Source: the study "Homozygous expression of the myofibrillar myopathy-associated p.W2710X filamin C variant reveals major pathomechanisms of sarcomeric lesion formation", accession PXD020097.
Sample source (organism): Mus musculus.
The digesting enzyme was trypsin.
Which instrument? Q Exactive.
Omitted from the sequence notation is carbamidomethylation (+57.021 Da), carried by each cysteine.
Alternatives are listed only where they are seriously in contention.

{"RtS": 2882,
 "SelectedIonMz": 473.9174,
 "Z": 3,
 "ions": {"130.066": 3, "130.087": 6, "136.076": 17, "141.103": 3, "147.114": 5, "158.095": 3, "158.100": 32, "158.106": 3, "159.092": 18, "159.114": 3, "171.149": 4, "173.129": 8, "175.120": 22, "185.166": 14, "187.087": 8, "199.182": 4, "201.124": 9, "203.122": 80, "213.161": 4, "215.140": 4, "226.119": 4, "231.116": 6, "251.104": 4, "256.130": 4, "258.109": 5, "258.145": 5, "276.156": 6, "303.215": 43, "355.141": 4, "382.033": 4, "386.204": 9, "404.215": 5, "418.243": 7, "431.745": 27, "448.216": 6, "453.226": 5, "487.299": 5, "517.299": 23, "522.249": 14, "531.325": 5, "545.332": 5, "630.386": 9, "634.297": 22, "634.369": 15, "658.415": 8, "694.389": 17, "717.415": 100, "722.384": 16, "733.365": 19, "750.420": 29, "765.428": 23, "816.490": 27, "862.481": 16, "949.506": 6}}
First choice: QGWVSPAYLDKR
Confidence in the match: 0.99
Modifications: none
Cleavages seen: 8 of 11
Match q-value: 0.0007
Taxon: Mus musculus
Observed mass: 1418.730 Da
Fragment annotation: 303.22 y2; 431.75 y7 2+; 765.43 y6; 175.12 y1; 159.09 W immonium; 136.08 Y immonium; 694.39 y5; 862.48 y7; 418.24 y3; 949.51 y8; 453.23 b4-H2O; 531.33 y4; 355.14 b3-NH3; 256.13 internal SPA; 158.10 a2
Likely also present: MVSLLQEK (2+), giving 147.11 y1; 231.12 b2; 276.16 y2; 404.22 y3; 517.30 y4; 630.39 y5; 717.42 y6; 816.49 y7